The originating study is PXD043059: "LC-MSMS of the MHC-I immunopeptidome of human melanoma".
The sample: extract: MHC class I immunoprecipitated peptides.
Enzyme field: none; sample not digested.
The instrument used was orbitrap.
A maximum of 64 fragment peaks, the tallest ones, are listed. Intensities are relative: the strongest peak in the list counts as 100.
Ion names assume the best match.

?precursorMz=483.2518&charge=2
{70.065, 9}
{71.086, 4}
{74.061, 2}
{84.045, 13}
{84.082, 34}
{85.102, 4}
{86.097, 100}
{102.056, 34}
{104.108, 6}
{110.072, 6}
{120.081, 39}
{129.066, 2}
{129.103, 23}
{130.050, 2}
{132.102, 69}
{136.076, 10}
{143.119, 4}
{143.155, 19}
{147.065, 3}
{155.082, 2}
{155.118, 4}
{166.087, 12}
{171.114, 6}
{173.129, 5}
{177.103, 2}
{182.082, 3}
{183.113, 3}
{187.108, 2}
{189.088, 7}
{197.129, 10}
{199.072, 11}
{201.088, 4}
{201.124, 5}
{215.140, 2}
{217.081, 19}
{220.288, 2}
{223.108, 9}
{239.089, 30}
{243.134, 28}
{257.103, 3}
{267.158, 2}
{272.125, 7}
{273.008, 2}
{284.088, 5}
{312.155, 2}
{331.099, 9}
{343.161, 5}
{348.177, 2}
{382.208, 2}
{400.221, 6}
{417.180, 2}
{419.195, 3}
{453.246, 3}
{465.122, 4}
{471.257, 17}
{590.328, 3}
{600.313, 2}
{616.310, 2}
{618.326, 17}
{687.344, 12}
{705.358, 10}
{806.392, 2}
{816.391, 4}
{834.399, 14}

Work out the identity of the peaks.
132.102: y1+ +L
348.177: y3+ +SE
400.221: b4+
471.257: b5+ +A
618.326: b6+ +F
705.358: b7+ +S
834.399: b8+ +E
243.134: y2-H2O+
183.113: b2-NH3+
382.208: b4-H2O+
453.246: b5-H2O+
600.313: b6-H2O+
687.344: b7-H2O+
816.391: b8-H2O+
590.328: a6+
189.088: internal-SE-CO
199.072: internal-SE-H2O
201.088: internal-AE
217.081: internal-SE
272.125: internal-AAE
343.161: internal-AAEA
419.195: internal-AEAF
84.045: immonium E-H2O
84.082: immonium K-NH3
86.097: immonium L/I
102.056: immonium E
120.081: immonium F

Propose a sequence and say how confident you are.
{"KAAEAFSEL": "99%"}

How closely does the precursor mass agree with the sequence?
The error is +2.6 ppm, given a calculated m/z of 483.2506.